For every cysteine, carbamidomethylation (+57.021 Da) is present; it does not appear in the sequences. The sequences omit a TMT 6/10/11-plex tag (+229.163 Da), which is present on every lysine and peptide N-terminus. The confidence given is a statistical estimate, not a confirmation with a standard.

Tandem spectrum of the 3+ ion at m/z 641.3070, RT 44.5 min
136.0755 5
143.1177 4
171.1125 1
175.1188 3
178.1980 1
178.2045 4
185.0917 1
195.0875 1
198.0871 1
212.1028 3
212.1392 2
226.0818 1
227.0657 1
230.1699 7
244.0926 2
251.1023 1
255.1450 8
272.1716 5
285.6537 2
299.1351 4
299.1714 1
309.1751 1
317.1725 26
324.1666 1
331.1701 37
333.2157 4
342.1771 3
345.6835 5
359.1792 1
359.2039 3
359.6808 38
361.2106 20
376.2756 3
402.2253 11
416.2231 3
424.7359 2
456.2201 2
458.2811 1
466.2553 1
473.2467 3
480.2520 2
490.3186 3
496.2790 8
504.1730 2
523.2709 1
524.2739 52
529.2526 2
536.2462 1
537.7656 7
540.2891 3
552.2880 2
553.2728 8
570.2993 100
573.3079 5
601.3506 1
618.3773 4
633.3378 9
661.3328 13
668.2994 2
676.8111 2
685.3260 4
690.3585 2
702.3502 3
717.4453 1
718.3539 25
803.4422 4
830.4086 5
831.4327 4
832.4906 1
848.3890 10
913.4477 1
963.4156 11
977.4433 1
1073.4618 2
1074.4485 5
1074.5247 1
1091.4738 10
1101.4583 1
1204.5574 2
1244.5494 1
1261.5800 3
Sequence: MYHGIQDYDPNSPR 99%
Modified residues: only the fixed ones
Elemental formula: C81[13C]4H125N22[15N]O26S
Monoisotopic mass: 1920.8991 Da
Mass error: +0.0 ppm
Share of listed intensity explained: 82%
Bonds covered: 13 of 13
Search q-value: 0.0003
Taxon: Mus musculus
Order not fixed by the main ion series: none
Fragment assignments: immonium Y (136.0755) | internal GI-CO (143.1177) | internal GI (171.1125) | y1 (175.1188) | internal SP (185.0917) | internal HG (195.0875) | internal PN (212.1028) | intact tag (230.1699) | internal QD (244.0926) | y2-NH3 (255.1450) | y2 (272.1716) | y5^2 (285.6537) | internal PNS (299.1351) | internal GIQ (299.1714) | b3^2 (331.1701) | a1 (333.2157) | y3-NH3 (342.1771) | y3 (359.2039) | b4^2 (359.6808) | b1 (361.2106) | b5^2 (416.2231) | y4-NH3 (456.2201) | y4 (473.2467) | b6^2 (480.2520) | a2 (496.2790) | b2 (524.2739) | b7-NH3^2 (529.2526) | b7^2 (537.7656) | y5-H2O (552.2880) | y5-NH3 (553.2728) | y5 (570.2993) | a3 (633.3378) | b3 (661.3328) | y6-NH3 (668.2994) | b9^2 (676.8111) | y6 (685.3260) | a4 (690.3585) | b4 (718.3539) | a5 (803.4422) | b5 (831.4327) | y7 (848.3890) | y8 (963.4156) | y9-H2O (1073.4618) | y9-NH3 (1074.4485) | b7 (1074.5247) | y9 (1091.4738) | y10 (1204.5574) | y11-NH3 (1244.5494) | y11 (1261.5800)

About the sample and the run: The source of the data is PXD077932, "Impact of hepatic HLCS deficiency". Sampled organism(s): Mus musculus. enzyme=trypsin. Fragmentation was carried out by HCD, with Orbitrap Fusion Lumos as the instrument.